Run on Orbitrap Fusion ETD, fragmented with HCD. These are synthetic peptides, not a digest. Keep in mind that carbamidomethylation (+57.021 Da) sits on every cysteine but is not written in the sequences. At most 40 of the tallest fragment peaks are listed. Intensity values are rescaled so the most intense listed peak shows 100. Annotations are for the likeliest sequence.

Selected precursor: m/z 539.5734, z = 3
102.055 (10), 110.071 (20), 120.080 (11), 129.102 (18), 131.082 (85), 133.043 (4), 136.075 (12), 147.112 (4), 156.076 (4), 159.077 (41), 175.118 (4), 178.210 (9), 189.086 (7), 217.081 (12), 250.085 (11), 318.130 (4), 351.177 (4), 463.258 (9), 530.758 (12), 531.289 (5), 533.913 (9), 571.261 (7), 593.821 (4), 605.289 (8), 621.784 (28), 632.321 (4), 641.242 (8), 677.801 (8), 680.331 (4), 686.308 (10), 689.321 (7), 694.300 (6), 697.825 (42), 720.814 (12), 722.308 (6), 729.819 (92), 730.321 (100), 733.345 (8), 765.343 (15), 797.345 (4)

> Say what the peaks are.
mz,ion
730.321,y12²⁺ isotope
729.819,y12²⁺
131.082,a2
697.825,y12-CH4SO²⁺
159.077,b2
621.784,y10²⁺
765.343,y13²⁺
217.081,int SE
720.814,y12-H2O²⁺
250.085,y2
120.080,imm F
686.308,y11²⁺
102.055,imm E
641.242,y5
733.345,y6-CH4SO
677.801,y11-NH3²⁺
571.261,y9²⁺
189.086,int TS
133.043,imm C(cam)
318.130,int SET
797.345,y6

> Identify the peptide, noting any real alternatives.
1. SASETSEKRPFM[+15.9949]CA, 0.99